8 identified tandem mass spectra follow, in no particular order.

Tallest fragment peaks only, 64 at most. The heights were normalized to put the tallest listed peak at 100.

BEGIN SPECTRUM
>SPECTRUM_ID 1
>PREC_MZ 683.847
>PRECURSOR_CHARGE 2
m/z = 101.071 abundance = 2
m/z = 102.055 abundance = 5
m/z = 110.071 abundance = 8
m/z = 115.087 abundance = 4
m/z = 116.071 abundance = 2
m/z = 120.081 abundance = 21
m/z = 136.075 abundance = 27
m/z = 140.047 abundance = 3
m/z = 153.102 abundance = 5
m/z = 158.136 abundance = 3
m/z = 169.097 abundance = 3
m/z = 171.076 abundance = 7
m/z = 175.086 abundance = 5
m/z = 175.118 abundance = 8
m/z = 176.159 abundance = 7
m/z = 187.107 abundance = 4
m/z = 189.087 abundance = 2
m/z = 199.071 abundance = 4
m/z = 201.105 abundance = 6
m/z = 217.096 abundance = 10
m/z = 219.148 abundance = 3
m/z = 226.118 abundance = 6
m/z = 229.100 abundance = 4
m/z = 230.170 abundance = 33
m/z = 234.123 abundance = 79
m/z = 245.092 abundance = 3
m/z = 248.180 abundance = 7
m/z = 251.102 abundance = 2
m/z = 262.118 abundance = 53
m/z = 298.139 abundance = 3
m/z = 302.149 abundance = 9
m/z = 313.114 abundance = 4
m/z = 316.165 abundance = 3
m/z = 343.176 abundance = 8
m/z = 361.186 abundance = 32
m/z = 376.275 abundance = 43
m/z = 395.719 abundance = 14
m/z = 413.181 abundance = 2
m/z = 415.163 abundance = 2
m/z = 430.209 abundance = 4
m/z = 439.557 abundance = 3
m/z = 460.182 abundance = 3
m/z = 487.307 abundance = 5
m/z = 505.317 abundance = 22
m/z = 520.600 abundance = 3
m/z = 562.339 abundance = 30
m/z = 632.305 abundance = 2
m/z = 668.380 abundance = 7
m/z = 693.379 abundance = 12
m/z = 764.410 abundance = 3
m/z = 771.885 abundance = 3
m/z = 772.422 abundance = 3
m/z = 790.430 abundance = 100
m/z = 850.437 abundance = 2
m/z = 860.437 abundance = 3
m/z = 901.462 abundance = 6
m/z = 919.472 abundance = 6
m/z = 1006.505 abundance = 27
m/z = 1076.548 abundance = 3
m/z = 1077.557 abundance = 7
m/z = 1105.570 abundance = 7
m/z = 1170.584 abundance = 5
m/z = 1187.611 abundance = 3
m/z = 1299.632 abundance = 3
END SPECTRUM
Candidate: NFVSEPMGEK[TMT6plex], probability 0.99
Chemical formula: C57[13C]4H96N13[15N]O19S; Monoisotopic mass: 1365.6801 Da; Matched intensity: 74%; Bond coverage: 8 of 9; Organism: Nematostella vectensis; Measured neutral mass: 1365.679 Da; Order taken from the database: N1-F2
Marked peaks:
102.06  imm. E
120.08  imm. F
169.10  int VS-H2O
187.11  int VS
201.11  int PM-CO
229.10  int PM
230.17  intact tag
234.12  a2
245.09  b2-NH3
262.12  b2
343.18  b3-H2O
361.19  b3
376.28  y1
395.72  y5²⁺
415.16  int EPMG
430.21  b4-H2O
487.31  y2-H2O
505.32  y2
562.34  y3
693.38  y4
772.42  y5-H2O
790.43  y5
901.46  y6-H2O
919.47  y6
1006.51  y7
1105.57  y8

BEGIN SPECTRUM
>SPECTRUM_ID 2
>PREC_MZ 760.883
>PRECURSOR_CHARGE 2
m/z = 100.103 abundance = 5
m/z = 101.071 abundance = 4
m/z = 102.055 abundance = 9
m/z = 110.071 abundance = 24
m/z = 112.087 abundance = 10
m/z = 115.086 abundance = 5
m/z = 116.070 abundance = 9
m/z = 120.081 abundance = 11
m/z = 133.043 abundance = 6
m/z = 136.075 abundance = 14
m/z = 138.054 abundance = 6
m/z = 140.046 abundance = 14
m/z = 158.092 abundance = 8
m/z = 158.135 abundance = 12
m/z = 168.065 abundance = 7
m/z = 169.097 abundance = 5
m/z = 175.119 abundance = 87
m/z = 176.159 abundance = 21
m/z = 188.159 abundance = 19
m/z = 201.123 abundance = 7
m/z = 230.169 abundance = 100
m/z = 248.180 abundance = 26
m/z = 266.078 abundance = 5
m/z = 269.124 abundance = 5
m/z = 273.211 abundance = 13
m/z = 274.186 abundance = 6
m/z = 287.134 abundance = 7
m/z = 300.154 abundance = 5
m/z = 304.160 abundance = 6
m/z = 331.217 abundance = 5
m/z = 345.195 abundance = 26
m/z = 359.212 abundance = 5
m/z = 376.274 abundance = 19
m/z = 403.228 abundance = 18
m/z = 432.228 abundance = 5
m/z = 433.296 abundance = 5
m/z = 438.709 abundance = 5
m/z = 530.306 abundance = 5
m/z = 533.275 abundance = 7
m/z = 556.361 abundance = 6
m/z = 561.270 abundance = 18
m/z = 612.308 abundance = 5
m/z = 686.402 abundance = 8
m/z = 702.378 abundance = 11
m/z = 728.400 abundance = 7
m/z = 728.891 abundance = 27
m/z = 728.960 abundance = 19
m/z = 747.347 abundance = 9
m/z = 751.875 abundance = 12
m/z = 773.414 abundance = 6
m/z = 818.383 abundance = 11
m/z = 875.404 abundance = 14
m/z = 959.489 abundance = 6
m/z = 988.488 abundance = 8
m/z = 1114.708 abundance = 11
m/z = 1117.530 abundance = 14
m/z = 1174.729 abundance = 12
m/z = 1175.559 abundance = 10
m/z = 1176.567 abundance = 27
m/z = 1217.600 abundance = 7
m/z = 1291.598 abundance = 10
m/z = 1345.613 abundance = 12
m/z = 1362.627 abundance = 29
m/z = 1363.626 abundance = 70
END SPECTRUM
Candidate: [TMT6plex]-DSEWAGLEVER picked at isotope +1, probability 0.99
Chemical formula: C63[13C]4H103N16[15N]O23; Monoisotopic mass: 1518.7517 Da; Matched intensity: 46%; Bond coverage: 10 of 10; Organism: Nematostella vectensis; Measured neutral mass: 1519.751 Da (M+1 peak); Order taken from the database: none
Marked peaks:
102.06  imm. E
112.09  imm. R-NH3
158.09  y1-NH3
175.12  y1
230.17  intact tag
287.13  y2-NH3
300.15  int GLE
304.16  y2
345.20  b1
403.23  y3
432.23  b2
533.28  a3
561.27  b3
702.38  y6
747.35  b4
773.41  y7
818.38  b5
875.40  b6
959.49  y8
988.49  b7
1117.53  b8
1175.56  y10
1176.57  y10 iso1

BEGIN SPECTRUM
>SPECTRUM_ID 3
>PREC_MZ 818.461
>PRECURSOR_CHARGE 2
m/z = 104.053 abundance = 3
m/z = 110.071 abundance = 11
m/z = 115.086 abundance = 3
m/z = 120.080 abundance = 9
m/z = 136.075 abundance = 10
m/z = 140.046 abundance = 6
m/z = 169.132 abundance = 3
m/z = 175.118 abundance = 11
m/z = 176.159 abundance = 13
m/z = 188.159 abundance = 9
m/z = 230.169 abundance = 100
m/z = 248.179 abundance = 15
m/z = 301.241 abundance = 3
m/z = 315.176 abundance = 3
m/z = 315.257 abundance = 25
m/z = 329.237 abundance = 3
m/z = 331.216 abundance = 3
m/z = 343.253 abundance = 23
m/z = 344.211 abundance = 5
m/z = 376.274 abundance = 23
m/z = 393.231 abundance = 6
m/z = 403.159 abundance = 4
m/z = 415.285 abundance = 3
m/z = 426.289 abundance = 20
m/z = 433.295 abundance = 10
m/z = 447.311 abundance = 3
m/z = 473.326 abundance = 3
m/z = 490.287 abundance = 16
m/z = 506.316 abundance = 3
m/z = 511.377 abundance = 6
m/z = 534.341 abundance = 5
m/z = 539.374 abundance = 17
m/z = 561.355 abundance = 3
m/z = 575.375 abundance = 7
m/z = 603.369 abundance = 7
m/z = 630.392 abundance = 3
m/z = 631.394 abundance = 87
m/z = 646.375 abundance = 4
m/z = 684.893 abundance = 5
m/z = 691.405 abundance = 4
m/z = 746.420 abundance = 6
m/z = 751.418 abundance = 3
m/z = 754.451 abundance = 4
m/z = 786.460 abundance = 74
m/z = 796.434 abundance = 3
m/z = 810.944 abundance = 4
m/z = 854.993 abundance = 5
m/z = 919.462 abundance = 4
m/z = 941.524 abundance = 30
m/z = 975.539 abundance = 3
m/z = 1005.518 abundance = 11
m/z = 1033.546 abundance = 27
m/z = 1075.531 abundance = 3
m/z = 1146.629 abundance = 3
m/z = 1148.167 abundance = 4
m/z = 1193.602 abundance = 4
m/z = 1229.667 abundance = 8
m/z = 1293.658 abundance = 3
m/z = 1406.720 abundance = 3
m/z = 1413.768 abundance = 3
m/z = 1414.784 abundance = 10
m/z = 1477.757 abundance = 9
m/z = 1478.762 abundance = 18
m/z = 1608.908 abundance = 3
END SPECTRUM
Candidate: [TMT6plex]-IM[Oxidation]LPW[Trp->Kynurenin]DPTGK[TMT6plex], probability 0.90
Chemical formula: C69[13C]8H124N14[15N]2O20S; Monoisotopic mass: 1634.9108 Da; Matched intensity: 70%; Bond coverage: 8 of 9; Organism: Nematostella vectensis; Measured neutral mass: 1634.907 Da; Order taken from the database: P4-W5
Marked peaks:
104.05  imm. M
230.17  intact tag
315.26  a1
343.25  b1
376.27  y1
403.16  int PW[Trp->Kynurenin]D
415.29  y2-H2O
426.29  b2-CH4SO
433.30  y2
490.29  b2
534.34  y3
539.37  b3-CH4SO
575.38  a3
603.37  b3
631.39  y4
746.42  y5
786.46  precursor-CH4SO²⁺
919.46  y6-NH3
941.52  b6-CH4SO
1005.52  b6
1033.55  y7
1146.63  y8
1229.67  y9-CH4SO
1293.66  y9

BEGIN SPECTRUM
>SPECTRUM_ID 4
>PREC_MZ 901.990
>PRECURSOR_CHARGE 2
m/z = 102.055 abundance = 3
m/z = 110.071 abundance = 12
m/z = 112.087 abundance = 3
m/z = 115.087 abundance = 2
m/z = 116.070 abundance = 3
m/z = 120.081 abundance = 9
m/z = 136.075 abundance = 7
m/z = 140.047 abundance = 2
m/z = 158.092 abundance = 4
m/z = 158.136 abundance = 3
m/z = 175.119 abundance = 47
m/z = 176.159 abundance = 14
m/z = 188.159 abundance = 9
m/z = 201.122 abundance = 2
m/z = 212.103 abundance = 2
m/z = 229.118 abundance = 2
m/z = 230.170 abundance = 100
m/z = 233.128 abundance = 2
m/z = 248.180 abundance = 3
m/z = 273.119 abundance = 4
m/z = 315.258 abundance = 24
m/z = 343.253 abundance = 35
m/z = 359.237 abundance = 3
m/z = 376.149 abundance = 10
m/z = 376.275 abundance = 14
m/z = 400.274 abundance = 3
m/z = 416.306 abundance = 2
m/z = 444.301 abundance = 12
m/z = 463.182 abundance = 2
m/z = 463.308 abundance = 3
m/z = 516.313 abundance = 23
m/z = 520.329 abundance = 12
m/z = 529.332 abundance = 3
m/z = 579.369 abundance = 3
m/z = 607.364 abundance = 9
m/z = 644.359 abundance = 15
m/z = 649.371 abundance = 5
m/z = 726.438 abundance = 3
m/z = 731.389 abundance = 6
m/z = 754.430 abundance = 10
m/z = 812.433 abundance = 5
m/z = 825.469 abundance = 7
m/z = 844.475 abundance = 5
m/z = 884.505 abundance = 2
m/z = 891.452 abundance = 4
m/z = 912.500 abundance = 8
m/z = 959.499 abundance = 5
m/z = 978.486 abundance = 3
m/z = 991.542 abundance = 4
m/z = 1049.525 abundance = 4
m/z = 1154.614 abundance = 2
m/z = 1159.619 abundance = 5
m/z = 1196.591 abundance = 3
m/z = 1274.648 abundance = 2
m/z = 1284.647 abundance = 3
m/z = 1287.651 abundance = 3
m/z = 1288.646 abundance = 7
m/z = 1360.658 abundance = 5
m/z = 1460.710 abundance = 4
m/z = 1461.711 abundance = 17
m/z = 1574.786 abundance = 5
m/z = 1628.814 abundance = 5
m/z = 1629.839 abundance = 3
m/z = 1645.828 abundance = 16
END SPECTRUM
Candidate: [TMT6plex]-IWDSLFYEGSK[TMT6plex], probability 0.99
Chemical formula: C80[13C]8H129N15[15N]2O23; Monoisotopic mass: 1801.9656 Da; Matched intensity: 48%; Bond coverage: 10 of 10; Organism: Nematostella vectensis; Measured neutral mass: 1801.965 Da; Order taken from the database: none
Marked peaks:
102.06  imm. E
120.08  imm. F
136.08  imm. Y
230.17  intact tag
315.26  a1
343.25  b1
376.28  y1
463.31  y2
520.33  y3
529.33  b2
644.36  b3
649.37  y4
731.39  b4
812.43  y5
844.48  b5
959.50  y6
991.54  b6
1154.61  b7
1159.62  y8
1274.65  y9
1460.71  y10

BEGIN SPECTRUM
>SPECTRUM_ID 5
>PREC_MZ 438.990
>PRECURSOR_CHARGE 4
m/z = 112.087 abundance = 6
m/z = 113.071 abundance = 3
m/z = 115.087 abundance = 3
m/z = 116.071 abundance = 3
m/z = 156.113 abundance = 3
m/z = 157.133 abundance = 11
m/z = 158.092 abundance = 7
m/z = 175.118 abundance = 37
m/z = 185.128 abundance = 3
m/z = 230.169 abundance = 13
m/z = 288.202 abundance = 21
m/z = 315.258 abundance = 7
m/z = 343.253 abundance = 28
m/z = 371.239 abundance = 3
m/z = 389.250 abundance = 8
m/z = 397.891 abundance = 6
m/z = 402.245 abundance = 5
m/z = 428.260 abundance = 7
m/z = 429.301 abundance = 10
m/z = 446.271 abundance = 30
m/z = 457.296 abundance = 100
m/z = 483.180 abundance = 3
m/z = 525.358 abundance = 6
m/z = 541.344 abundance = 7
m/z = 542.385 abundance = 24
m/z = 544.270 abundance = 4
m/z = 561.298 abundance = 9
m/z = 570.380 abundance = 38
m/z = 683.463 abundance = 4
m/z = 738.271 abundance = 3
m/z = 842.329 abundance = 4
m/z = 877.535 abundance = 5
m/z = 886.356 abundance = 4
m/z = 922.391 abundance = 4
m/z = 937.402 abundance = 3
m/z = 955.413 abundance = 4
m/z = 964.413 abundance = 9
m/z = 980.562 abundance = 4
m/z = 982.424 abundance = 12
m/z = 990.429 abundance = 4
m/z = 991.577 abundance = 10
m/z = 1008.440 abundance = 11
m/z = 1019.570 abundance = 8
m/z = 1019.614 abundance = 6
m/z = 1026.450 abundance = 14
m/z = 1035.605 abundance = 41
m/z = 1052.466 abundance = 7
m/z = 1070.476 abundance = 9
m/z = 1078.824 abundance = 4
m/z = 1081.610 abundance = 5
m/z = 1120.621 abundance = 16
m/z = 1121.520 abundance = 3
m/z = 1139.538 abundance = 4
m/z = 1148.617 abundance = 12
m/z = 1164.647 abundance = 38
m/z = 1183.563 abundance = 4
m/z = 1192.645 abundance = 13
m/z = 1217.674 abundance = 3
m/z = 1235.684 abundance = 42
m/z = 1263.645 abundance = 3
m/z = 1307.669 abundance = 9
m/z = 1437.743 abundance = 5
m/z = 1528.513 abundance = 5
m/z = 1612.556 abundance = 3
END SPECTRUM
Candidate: [TMT6plex]-LNLLAIGTEDGTLR + a calcium ion in place of two protons (+37.947 Da) (site open), probability 0.90
Organism: Nematostella vectensis; Measured neutral mass: 1751.931 Da
Marked peaks:
112.09  imm. R-NH3
157.13  int LA-CO
158.09  y1-NH3
175.12  y1
185.13  int LA
230.17  intact tag
288.20  y2
315.26  a1
343.25  b1
371.24  y3-H2O
389.25  y3
428.26  y4-H2O
429.30  a2
446.27  y4
457.30  b2
542.39  a3
544.27  y5-NH3
561.30  y5
570.38  b3
683.46  b4
886.36  y8
1052.47  y10-H2O
1070.48  y10
1164.65  a9
1183.56  y11
1192.65  b9
1307.67  b10

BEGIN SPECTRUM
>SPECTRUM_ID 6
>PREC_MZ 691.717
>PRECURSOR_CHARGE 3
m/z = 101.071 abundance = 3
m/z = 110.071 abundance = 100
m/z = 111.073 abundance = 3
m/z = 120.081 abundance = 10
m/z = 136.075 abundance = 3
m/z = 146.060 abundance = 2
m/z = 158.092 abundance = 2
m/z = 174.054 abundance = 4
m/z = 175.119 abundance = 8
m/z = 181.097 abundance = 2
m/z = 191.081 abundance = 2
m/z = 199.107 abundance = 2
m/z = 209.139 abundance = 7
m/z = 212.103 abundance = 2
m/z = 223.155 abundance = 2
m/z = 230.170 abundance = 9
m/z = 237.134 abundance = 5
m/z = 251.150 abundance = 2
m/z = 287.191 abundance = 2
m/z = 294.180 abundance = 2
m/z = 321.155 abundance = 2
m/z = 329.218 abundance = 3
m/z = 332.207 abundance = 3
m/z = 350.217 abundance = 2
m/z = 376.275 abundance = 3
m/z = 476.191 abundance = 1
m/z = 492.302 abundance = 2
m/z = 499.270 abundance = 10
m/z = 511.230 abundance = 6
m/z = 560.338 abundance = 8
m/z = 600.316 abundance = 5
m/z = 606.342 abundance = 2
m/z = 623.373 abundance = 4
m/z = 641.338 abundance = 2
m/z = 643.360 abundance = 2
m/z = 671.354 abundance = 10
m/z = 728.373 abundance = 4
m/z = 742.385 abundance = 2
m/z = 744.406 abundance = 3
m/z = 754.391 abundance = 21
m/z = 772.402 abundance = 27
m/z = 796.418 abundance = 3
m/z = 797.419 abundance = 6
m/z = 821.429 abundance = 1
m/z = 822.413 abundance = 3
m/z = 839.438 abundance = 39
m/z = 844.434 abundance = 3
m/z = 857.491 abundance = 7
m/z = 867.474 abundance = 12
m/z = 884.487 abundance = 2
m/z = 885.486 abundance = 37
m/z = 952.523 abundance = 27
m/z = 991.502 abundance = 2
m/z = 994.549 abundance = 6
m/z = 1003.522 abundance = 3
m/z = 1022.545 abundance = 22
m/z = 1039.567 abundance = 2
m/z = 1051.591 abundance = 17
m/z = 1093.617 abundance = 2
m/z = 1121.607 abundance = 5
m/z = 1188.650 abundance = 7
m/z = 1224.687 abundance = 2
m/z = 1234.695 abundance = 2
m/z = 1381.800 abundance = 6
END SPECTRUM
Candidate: [TMT6plex]-GPDTATLHVLPTLW[Trp->Kynurenin]YR, probability 0.90
Chemical formula: C93[13C]4H150N23[15N]O26; Monoisotopic mass: 2072.1258 Da; Matched intensity: 84%; Bond coverage: 12 of 15; Organism: Nematostella vectensis; Measured neutral mass: 2072.129 Da; Order taken from the database: P2-D3, L13-Y15
Marked peaks:
110.07  imm. H
111.07  imm. H iso1
136.08  imm. Y
158.09  y1-NH3
175.12  y1
181.10  int PT-H2O
199.11  int PT
209.14  int HV-CO
223.16  int LH-CO
230.17  intact tag
237.13  int HV
251.15  int LH
287.19  b1
321.16  y2-NH3
350.22  int LHV
499.27  b3
511.23  y3-NH3
600.32  b4
641.34  y4
643.36  a5
671.35  b5
742.39  y5
744.41  a6
754.39  b6-H2O
772.40  b6
821.43  y6-H2O
822.41  y6-NH3
839.44  y6
857.49  a7
867.47  b7-H2O
885.49  b7
952.52  y7
994.55  a8
1022.55  b8
1051.59  y8
1093.62  a9
1121.61  b9
1188.65  y9
1234.70  b10

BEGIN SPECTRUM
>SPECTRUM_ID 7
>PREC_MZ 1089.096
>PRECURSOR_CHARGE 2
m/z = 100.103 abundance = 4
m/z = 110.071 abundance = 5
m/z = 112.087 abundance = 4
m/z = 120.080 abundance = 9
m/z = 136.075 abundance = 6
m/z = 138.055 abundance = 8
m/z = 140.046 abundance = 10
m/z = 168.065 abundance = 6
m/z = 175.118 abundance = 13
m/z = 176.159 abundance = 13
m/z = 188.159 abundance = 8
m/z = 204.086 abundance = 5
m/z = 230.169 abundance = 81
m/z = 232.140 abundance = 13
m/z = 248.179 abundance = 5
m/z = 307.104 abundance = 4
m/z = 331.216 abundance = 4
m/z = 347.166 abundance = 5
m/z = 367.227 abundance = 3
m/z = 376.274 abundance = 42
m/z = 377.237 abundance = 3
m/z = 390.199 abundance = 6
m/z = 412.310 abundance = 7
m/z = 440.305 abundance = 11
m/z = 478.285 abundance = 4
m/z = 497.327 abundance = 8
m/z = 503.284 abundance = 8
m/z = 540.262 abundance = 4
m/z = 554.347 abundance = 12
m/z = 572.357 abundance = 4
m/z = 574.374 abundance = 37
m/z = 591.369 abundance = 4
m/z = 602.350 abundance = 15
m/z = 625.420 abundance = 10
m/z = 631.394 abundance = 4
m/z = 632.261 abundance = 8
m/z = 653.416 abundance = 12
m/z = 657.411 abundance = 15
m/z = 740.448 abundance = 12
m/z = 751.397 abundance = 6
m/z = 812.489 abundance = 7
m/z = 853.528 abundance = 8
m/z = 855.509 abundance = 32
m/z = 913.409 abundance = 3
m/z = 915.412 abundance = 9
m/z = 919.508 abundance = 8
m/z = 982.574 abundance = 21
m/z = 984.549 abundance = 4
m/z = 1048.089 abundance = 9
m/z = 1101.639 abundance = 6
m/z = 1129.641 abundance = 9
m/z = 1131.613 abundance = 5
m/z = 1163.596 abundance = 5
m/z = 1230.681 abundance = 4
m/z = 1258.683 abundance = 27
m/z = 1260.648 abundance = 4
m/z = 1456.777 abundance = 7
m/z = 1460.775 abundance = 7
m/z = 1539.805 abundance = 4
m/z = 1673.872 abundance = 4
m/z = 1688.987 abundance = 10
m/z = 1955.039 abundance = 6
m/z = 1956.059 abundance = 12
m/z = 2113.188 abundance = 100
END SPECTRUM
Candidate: [TMT6plex]-PLGGVSLEFEPTM[Oxidation]PTK[TMT6plex], probability 0.95
Chemical formula: C93[13C]8H163N19[15N]2O29S; Monoisotopic mass: 2176.1855 Da; Matched intensity: 53%; Bond coverage: 12 of 15; Organism: Nematostella vectensis; Measured neutral mass: 2176.177 Da; Order taken from the database: P1-L2, P11-T12, P14-T15
Marked peaks:
120.08  imm. F
230.17  intact tag
376.27  y1
390.20  int LEF
412.31  a2
440.31  b2
497.33  b3
554.35  b4
574.37  y3
625.42  a5
653.42  b5
657.41  y4-CH4SO
740.45  b6
853.53  b7
855.51  y6-CH4SO
919.51  y6
982.57  b8
984.55  y7-CH4SO
1101.64  a9
1129.64  b9
1131.61  y8-CH4SO
1230.68  a10
1258.68  b10
1456.78  b12
1460.78  y11-CH4SO

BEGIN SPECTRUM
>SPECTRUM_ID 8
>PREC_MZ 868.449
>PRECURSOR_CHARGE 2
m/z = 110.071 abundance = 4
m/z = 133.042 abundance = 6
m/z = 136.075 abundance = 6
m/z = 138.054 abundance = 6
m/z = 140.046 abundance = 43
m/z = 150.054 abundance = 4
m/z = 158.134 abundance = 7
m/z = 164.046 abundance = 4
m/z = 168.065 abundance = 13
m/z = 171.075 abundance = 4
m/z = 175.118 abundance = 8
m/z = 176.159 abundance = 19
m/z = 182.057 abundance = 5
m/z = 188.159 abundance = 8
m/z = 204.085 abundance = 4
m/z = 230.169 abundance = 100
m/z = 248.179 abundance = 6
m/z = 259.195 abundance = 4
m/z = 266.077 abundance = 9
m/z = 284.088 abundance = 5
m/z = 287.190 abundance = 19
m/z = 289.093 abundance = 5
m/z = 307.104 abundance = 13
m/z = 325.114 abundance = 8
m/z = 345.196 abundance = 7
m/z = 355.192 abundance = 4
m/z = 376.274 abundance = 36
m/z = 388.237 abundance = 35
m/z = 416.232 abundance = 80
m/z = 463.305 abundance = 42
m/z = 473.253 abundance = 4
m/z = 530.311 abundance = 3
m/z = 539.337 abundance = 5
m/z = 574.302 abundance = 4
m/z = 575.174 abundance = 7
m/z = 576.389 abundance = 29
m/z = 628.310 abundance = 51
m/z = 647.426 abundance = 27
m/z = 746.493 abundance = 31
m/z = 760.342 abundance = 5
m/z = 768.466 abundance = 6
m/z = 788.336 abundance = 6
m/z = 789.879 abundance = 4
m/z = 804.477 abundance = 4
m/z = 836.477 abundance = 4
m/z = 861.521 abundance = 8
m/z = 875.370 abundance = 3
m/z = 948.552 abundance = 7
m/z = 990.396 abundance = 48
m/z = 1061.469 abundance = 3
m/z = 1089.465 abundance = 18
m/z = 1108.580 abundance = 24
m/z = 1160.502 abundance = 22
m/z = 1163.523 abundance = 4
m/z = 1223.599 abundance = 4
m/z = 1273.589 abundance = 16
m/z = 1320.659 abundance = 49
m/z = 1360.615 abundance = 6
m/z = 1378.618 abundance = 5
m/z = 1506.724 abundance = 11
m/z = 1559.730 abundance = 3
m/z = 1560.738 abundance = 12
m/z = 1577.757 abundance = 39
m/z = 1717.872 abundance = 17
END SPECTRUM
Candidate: [TMT6plex]-GQ[Deamidated]PDC[Carbamidomethyl]SDVALSK[TMT6plex], probability 0.99
Chemical formula: C67[13C]8H124N16[15N]2O26S; Monoisotopic mass: 1734.8864 Da; Matched intensity: 68%; Bond coverage: 11 of 11; Organism: Nematostella vectensis; Measured neutral mass: 1734.883 Da; Order taken from the database: none
Marked peaks:
133.04  imm. C(cam)
230.17  intact tag
259.20  a1
287.19  b1
376.27  y1
388.24  a2
416.23  b2
463.31  y2
575.17  int PDC[Carbamidomethyl]SD
576.39  y3
628.31  b4
647.43  y4
746.49  y5
760.34  a5
788.34  b5
861.52  y6
875.37  b6
948.55  y7
990.40  b7
1061.47  a8
1089.47  b8
1108.58  y8
1160.50  b9
1223.60  y9
1273.59  b10
1320.66  y10
1360.62  b11

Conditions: The sample analysed here came from Nematostella vectensis. Proteins were proteolysed with trypsin. The mass spectrometer used for acquisition was Q Exactive.